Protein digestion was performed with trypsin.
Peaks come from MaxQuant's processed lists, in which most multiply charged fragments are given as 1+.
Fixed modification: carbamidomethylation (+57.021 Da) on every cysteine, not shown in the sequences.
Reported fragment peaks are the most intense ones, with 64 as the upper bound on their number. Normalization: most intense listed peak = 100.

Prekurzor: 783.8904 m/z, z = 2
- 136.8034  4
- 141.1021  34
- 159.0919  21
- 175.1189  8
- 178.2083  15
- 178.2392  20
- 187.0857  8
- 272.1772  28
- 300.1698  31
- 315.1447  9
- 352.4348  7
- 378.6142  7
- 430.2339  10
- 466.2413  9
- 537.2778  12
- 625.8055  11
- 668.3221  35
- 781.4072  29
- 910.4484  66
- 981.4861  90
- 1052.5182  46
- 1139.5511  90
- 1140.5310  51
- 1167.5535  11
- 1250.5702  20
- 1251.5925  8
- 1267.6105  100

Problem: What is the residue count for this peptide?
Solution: It has 14 residues.

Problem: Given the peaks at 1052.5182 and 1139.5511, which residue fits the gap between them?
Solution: Observed difference: 87.0329. Matching residue: serine (S). Residue mass: 87.0320.

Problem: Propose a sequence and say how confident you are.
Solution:
1) IWQSAAELMAGAYR (confidence 0.99)

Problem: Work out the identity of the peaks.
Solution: 1267.6105 (y12) | 1139.5511 (y11) | 981.4861 (y9) | 910.4484 (y8) | 1052.5182 (y10) | 668.3221 (y6) | 300.1698 (b2) | 781.4072 (y7) | 272.1772 (a2) | 159.0919 (imm. W) | 537.2778 (y5) | 315.1447 (int WQ) | 466.2413 (y4) | 175.1189 (y1)

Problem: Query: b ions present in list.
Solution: b2.